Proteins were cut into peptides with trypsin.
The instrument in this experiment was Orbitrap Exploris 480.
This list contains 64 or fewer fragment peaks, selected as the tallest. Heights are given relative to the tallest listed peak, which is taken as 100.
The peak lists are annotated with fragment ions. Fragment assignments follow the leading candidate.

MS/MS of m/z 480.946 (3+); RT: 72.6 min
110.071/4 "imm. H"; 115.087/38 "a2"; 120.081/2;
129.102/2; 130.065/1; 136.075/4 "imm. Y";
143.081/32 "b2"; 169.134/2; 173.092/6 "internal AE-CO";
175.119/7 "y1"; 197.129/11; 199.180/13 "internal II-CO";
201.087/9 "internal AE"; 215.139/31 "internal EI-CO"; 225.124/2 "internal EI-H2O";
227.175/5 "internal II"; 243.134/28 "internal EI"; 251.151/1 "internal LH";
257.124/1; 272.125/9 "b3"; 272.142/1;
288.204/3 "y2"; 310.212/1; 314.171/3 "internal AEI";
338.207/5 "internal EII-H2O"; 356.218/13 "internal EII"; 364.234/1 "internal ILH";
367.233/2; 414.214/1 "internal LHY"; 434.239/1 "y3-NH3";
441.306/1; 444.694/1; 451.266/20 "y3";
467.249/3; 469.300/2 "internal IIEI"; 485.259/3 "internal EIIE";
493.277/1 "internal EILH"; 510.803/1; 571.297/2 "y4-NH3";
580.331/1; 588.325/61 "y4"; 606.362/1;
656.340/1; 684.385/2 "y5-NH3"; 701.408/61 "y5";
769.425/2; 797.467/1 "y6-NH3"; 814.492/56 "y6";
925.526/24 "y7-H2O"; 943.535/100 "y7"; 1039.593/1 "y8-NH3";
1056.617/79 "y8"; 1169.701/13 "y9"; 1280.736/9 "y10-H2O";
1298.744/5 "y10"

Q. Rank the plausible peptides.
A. AAEIIEILHYLR
P(correct): 0.99
Lower-ranked matches: nothing close

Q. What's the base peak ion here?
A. m/z 943.535, ion y7, the last 7 residues (EILHYLR), charge 1+.

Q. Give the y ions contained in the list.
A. y1, y2, y3, y4, y5, y6, y7, y8, y9 and y10.